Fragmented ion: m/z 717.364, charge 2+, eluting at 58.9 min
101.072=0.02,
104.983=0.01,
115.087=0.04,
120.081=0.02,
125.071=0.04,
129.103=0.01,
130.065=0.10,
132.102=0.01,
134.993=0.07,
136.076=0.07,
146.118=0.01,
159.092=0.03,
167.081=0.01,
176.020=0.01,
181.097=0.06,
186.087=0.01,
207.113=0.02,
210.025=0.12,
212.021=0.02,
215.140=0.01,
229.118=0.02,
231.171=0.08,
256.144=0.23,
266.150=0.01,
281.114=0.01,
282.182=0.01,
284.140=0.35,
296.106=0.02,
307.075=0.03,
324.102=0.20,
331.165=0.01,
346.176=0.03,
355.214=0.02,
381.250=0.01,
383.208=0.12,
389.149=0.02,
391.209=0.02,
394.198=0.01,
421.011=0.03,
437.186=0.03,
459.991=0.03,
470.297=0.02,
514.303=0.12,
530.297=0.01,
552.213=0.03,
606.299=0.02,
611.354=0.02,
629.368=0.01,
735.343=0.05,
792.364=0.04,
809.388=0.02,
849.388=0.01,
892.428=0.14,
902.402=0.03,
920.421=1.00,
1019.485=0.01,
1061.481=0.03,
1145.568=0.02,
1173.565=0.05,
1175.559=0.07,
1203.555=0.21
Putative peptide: AYRTNEGQPWVL
Conf.: 99%
PTMs: none | Molecular formula: C65H96N18O19 | Monoisotopic mass: 1432.7099 Da | Explained intensity: 67% | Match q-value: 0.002 | Measured neutral mass: 1432.713 Da
Peak annotations: 132.102 = y1 | 231.171 = y2 | 514.303 = y4 | 391.209 = b3 | 606.299 = b5 | 735.343 = b6 | 792.364 = b7 | 920.421 = b8 | 1203.555 = b10 | 207.113 = a2 | 892.428 = a8 | 1175.559 = a10 | 186.087 = int(GQ) | 256.144 = int(PW-CO) | 284.140 = int(PW) | 383.208 = int(PWV) | 101.072 = Imm-Q | 136.076 = Imm-Y | 159.092 = Imm-W

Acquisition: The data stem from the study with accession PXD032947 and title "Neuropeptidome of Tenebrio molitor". The material is from Tenebrio molitor. Peptidomic survey of neuropeptides, neuropeptide-like peptides and protein hormones in the central nervous system of the mealworm beetle, combining transcriptome-based precursor prediction with mass spectrometry. This deposited run is a nanoLC-MS/MS analysis of a nervous tissue extract for peptide identification, without experimental groups. Digestion protocol: none (no protease). Source instrument: Q Exactive.